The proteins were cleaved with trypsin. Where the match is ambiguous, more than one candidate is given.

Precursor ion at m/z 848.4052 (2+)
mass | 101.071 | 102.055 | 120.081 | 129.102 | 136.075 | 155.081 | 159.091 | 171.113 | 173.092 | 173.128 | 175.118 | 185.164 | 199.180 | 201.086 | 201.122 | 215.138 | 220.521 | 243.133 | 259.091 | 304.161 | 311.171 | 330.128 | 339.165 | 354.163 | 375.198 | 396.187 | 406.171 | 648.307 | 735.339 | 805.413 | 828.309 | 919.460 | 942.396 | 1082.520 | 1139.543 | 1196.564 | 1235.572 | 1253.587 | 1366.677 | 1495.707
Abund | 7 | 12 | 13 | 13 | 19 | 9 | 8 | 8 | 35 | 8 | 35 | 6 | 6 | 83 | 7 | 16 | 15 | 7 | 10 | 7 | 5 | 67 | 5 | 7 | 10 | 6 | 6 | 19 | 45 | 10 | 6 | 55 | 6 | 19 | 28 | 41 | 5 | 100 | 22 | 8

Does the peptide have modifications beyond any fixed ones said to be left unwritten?
Yes, the following: deamidation on Q3.

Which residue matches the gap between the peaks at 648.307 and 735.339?
Here the gap is 87.032, a match for serine (S) with its residue mass of 87.032.

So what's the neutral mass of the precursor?
1694.796 Da, i.e. (m/z − 1.00728) × 2.

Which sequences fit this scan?
  AEQ[+0.9840]LGGGYALSSWAER (99%)

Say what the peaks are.
102.055 is immonium E, 136.075 is immonium Y, 159.091 is immonium W, 171.113 is int LG, 173.092 is a_2, 173.128 is int LS-CO, 175.118 is y_1, 201.086 is b_2, 201.122 is int LS, 215.138 is int Q[+0.9840]L-CO, 243.133 is int Q[+0.9840]L, 259.091 is int EQ[+0.9840], 304.161 is y_2, 330.128 is b_3, 375.198 is y_3, 648.307 is y_5, 735.339 is y_6, 919.460 is y_8, 1082.520 is y_9, 1139.543 is y_10, 1196.564 is y_11, 1235.572 is y_12-H2O, 1253.587 is y_12, 1366.677 is y_13, 1495.707 is y_14